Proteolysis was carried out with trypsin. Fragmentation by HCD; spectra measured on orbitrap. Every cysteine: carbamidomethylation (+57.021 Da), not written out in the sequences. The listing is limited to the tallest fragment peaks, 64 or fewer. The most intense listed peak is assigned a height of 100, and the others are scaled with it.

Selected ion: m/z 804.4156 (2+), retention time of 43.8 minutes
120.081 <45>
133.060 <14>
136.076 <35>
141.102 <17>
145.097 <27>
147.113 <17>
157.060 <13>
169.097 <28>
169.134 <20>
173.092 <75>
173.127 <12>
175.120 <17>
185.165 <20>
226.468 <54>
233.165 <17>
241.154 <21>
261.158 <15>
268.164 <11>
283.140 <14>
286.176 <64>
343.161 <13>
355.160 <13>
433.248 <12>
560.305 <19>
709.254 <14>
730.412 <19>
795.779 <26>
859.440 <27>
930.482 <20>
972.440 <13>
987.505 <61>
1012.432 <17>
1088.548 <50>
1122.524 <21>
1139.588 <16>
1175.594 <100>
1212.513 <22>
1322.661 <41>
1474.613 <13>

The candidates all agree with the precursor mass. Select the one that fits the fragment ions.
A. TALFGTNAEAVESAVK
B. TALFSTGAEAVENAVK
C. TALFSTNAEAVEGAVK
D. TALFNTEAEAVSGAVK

The answer is B, TALFSTGAEAVENAVK. Matched b and y fragment ions: 6 for A, 11 for B, 8 for C and 6 for D.

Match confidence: 99%
Labelled peaks:
  120.081 immonium F
  145.097 a2
  147.113 y1
  173.092 b2
  233.165 internal-LF-CO
  261.158 internal-LF
  268.164 b3-H2O
  286.176 b3
  343.161 internal-VEN
  433.248 b4
  560.305 y5
  730.412 y7
  930.482 y9
  987.505 y10
  1088.548 y11
  1175.594 y12
  1322.661 y13